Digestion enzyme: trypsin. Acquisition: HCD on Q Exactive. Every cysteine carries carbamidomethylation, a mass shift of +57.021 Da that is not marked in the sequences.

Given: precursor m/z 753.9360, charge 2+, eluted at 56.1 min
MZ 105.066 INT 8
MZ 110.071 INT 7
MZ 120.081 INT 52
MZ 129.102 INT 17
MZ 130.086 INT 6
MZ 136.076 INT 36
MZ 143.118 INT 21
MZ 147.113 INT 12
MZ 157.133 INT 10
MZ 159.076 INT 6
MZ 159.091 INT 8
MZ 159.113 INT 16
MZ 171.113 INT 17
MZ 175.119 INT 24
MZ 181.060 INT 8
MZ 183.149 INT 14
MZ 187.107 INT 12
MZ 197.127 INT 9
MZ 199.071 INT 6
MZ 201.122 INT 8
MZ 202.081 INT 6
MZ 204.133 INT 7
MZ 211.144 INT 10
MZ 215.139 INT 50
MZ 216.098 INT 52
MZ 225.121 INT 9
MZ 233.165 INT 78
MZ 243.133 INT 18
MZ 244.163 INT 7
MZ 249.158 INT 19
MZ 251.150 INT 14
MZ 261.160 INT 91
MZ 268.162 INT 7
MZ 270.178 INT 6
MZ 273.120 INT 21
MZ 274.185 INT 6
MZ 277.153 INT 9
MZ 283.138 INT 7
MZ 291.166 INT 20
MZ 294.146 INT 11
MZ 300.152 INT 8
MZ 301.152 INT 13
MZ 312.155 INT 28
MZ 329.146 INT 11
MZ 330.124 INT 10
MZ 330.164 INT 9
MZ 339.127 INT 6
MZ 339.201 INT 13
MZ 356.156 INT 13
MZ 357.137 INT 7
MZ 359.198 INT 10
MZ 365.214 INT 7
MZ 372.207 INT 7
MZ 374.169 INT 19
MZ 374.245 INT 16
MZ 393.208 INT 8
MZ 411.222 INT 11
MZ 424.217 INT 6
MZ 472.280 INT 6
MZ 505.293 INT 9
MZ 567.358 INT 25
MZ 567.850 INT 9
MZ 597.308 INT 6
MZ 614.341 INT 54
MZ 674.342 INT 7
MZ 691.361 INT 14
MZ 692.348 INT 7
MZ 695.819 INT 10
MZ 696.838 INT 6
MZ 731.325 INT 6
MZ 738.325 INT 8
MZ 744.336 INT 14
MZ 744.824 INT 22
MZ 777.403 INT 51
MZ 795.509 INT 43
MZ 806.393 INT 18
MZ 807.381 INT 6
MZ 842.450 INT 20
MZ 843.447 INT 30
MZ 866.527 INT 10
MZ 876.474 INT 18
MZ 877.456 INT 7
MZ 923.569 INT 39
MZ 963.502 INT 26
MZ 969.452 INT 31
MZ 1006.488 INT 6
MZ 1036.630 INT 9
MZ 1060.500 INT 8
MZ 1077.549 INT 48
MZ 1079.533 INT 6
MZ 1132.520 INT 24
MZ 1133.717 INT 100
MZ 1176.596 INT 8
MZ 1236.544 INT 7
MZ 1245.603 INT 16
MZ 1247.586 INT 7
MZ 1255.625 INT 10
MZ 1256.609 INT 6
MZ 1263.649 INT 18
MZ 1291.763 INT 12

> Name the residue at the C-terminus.
Arginine (R)

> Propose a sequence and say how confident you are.
SQGTPLGAPLILSPR
Estimated probability: 99%

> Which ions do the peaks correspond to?
ion	m/z
y1	175.119
b2-NH3	199.071
b2	216.098
b3	273.120
internal PLGA	339.201
b4-H2O	356.156
b4-NH3	357.137
y3	359.198
b4	374.169
y4	472.280
y11++	567.358
y7	795.509
y9	923.569
y11	1133.717
y13	1291.763

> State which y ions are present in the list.
y1, y3, y4, y7, y9, y11 and y13.

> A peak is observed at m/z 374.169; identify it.
m/z 374.169 is identified as b4, representing the first 4 residues (SQGT), charge 1+.

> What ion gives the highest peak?
m/z 1133.717: y11, the last 11 residues (PLGAPLILSPR), charge 1+.

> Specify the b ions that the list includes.
b2, b3 and b4.